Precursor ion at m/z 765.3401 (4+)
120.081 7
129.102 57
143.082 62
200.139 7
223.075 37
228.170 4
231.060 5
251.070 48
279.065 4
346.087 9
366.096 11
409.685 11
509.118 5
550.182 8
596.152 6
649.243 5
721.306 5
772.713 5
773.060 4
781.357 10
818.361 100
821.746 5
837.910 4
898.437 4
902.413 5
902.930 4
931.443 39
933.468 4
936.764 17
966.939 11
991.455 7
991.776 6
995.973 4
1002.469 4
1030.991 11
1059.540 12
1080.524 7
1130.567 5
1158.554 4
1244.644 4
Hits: {"SM[+31.9898]DDDFGVVKEEISDDNAKLPC[+125.0477]FNGR": 0.40, "other": 0.60}
Precursor neutral mass: 3057.331 Da
Fragment annotation:
ion	m/z
Imm-F	120.081
internal AK	200.139
a2	223.075
internal VK	228.170
internal DD	231.060
b2	251.070
internal M[+31.9898]D	279.065
internal DDD	346.087
b3	366.096
y6²⁺	409.685
internal M[+31.9898]DDD	509.118
b5	596.152
y5	721.306
y20³⁺	772.713
y13²⁺	781.357
y6	818.361
y21³⁺	821.746
y14²⁺	837.910
y15²⁺	902.413
y7	931.443
y24³⁺	936.764
y16²⁺	966.939
y17²⁺	1030.991
y8	1059.540
y18²⁺	1080.524
y9	1130.567
y20²⁺	1158.554

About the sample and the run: In terms of species, the sample is from Homo sapiens. Sample details: strain: HEK293T; material: cells, anti-FLAG immunoprecipitate (DVL3 gel band); genotype: FLAG-DVL3 overexpression; treatment: PLK1 co-expression; extract: unenriched digest. Digestion enzyme: trypsin. Instrument used: LTQ Orbitrap Elite. Fragmentation used: HCD.